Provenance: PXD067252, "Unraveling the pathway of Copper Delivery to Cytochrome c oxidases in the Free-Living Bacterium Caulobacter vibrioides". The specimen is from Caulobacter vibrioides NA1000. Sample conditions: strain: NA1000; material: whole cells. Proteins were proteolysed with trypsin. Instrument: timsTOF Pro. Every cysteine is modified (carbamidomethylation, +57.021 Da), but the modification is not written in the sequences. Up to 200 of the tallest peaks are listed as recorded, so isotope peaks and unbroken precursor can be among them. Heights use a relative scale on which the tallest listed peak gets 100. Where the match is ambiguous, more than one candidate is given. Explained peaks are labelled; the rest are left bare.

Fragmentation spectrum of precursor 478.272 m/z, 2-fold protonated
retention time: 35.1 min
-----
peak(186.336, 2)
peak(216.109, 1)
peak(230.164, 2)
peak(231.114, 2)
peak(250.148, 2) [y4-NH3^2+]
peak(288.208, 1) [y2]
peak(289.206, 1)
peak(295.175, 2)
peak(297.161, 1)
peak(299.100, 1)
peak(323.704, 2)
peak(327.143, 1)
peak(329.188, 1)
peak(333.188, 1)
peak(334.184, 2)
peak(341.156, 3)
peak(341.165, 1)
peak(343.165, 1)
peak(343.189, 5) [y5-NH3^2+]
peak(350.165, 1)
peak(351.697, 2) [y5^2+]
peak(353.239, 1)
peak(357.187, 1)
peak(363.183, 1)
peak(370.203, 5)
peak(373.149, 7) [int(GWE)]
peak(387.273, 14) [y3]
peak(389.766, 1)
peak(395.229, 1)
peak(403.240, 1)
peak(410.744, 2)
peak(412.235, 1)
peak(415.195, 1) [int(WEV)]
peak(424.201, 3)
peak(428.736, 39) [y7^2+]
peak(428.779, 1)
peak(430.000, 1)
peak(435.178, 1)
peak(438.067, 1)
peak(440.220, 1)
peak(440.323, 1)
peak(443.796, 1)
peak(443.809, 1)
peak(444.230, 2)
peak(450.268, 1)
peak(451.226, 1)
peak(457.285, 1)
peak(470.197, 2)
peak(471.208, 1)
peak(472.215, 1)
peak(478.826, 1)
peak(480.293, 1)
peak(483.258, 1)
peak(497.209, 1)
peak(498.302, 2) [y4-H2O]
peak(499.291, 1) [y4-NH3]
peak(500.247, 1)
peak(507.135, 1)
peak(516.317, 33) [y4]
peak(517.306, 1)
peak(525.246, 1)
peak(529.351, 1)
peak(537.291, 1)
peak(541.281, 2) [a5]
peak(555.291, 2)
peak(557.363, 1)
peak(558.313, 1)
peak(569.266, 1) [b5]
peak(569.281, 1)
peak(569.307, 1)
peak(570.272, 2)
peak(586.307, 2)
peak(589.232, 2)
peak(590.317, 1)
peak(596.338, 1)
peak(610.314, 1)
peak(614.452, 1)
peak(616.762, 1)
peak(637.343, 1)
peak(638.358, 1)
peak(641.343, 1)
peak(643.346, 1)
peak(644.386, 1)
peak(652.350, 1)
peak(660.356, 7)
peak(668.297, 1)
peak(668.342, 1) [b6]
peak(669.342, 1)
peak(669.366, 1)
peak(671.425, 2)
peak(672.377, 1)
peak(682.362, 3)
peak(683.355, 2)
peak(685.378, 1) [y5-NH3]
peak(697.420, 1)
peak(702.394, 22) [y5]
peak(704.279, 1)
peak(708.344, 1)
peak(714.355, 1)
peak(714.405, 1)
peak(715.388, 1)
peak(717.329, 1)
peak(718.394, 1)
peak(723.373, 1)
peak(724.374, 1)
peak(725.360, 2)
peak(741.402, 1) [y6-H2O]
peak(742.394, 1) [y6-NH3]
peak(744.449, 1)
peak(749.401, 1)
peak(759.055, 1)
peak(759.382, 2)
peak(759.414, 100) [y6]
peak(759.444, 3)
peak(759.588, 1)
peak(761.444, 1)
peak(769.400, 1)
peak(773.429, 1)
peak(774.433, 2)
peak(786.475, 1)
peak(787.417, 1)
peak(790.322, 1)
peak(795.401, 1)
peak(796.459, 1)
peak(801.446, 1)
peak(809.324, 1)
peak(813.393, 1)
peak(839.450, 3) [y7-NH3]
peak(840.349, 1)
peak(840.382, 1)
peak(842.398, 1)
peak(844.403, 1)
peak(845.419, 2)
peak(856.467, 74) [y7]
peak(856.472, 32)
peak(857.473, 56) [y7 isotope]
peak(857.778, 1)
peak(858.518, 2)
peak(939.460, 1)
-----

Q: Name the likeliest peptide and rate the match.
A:
1. VPGWEVIR, 0.99

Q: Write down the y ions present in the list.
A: y2, y3, y4, y5, y6 and y7.